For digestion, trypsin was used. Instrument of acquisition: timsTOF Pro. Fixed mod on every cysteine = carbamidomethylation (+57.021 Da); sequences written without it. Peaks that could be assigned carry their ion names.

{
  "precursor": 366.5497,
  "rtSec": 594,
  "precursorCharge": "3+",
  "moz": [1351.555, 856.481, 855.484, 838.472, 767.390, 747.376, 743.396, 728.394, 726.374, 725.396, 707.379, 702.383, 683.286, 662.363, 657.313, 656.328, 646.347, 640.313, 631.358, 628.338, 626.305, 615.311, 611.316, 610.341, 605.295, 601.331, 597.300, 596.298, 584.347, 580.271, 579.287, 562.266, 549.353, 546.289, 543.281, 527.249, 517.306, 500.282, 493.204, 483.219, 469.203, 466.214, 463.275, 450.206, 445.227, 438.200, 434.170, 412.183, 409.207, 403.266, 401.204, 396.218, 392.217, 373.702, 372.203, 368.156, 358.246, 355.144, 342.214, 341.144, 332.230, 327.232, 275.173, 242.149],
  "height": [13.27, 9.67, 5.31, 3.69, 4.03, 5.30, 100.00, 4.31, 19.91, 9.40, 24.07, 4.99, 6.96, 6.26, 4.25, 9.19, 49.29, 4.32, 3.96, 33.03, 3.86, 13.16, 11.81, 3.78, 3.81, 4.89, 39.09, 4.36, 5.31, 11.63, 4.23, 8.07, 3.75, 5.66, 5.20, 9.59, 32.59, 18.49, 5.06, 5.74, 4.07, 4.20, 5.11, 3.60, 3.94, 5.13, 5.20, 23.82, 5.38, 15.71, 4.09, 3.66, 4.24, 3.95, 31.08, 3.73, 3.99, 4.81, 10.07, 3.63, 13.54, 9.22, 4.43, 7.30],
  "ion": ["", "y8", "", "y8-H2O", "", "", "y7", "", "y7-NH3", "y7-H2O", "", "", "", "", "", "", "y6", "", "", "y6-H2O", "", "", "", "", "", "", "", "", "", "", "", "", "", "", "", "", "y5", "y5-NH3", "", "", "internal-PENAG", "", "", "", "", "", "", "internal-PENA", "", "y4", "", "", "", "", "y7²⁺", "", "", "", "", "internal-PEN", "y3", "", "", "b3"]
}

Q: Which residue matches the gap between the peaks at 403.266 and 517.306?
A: The difference is 114.040, which corresponds to asparagine (N), residue mass 114.043.

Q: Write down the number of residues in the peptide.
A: The peptide is 11 residues long.

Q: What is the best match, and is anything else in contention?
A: VAALPENAGKK
ID confidence: 0.99